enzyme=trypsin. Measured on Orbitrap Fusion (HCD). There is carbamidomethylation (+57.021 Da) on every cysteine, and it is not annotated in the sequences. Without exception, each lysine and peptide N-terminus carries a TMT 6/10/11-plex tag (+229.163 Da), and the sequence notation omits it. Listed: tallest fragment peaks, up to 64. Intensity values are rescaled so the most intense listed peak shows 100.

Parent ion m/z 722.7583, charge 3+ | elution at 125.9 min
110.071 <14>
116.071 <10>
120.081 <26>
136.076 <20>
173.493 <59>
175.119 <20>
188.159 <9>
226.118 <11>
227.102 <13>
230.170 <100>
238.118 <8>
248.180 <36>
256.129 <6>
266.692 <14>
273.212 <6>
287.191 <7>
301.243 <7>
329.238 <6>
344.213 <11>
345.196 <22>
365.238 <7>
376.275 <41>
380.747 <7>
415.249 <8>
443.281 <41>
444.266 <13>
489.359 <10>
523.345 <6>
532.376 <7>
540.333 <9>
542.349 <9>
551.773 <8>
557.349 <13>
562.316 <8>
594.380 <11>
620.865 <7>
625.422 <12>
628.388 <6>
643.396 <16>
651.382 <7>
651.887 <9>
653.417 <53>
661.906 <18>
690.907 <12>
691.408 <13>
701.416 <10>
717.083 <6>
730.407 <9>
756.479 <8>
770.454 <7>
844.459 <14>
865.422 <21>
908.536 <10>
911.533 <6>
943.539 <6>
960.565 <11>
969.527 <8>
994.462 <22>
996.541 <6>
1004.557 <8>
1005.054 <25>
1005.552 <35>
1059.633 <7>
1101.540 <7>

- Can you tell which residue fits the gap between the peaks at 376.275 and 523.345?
  Observed 147.070, residue mass 147.068, matched to phenylalanine (F).

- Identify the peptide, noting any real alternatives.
  DVIATDKEEIAFK
Certainty: 99%

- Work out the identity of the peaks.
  {"120.081": "imm(F)", "230.170": "cleaved tag", "345.196": "b1", "376.275": "y1", "444.266": "b2", "523.345": "y2", "557.349": "b3", "594.380": "y3", "628.388": "b4", "661.906": "y7^2", "717.083": "parent-NH3^3", "730.407": "b9^2", "844.459": "b6", "911.533": "y12^2"}
Probably co-isolated: GQFSTDELVAEVEKR [z=3] - y1 175.119, b2 415.249, y2 532.376, b3 562.316, b6 865.422, y6 960.565, b7 994.462, y7 1059.633